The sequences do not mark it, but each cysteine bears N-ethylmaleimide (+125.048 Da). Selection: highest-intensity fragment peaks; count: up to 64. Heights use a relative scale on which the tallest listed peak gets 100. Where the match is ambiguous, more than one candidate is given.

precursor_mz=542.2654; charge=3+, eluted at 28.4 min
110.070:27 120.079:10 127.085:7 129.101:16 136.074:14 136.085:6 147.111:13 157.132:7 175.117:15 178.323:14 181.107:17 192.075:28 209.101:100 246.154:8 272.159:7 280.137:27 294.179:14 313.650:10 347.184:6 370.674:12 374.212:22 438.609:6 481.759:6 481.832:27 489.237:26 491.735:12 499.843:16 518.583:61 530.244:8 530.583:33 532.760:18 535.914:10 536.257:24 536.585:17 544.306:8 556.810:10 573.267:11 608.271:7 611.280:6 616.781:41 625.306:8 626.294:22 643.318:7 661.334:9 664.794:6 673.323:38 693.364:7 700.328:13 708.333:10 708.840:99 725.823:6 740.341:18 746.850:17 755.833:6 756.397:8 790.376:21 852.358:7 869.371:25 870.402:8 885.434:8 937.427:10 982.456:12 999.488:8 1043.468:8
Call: AHALSYIENHDQAR
ID confidence: 0.99
Modifications: none | Formula: C69H105N23O23 | Theoretical neutral mass: 1623.7754 Da | Precursor error: -0.6 ppm | Matched intensity: 66% | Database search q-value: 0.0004 | Stretches of unproven order: none
Identified fragments:
mz,ion
175.117,y1
246.154,y2
374.212,y3
489.237,y4
626.294,y5
313.650,y5 2+
740.341,y6
370.674,y6 2+
869.371,y7
982.456,y8
491.735,y8 2+
573.267,y9 2+
616.781,y10 2+
673.323,y11 2+
708.840,y12 2+
518.583,y13 3+
209.101,b2
280.137,b3
643.318,b6
756.397,b7
885.434,b8
999.488,b9
725.823,b13 2+
852.358,y7-NH3
608.271,y10-NH3 2+
700.328,y12-NH3 2+
625.306,b6-H2O
181.107,a2
536.257,precursor-H2O 3+
536.585,precursor-NH3 3+
272.159,int. ALS
110.070,imm. H
136.074,imm. Y

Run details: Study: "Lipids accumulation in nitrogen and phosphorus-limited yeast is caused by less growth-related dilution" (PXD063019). The study covers Yarrowia lipolytica and Rhodotorula toruloides. Protein digestion was performed with trypsin. How were the ions fragmented? By HCD.